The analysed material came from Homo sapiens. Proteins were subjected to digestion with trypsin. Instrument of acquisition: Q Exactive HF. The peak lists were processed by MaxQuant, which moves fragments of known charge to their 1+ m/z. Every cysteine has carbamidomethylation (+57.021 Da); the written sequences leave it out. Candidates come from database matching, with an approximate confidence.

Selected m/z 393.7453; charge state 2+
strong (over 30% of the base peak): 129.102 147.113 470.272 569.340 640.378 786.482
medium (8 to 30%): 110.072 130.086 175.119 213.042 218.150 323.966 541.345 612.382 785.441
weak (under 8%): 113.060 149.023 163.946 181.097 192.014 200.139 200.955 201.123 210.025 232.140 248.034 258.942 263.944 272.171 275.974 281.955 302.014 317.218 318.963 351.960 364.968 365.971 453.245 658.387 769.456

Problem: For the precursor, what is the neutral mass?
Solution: The value is 785.476 Da, the product of (m/z − 1.00728) and 2.

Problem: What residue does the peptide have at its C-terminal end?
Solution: Lysine, i.e. K.

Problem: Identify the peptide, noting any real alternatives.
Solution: RIAEVAK
ID confidence: 90%

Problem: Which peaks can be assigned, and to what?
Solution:
y1-H2O 129.102
y1-NH3 130.086
y1 147.113
y2-H2O 200.139
y2-NH3 201.123
y2 218.150
y3 317.218
b4-NH3 453.245
b4 470.272
a5 541.345
b5 569.340
a6 612.382
b6 640.378
parent 786.482

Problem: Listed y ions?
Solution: y1, y2 and y3.

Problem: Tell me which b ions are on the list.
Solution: b4, b5 and b6.

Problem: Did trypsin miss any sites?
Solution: The number of missed sites is 1: after R1.

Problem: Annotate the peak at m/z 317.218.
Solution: m/z 317.218 represents y3, namely the last 3 residues (VAK), charge 1+.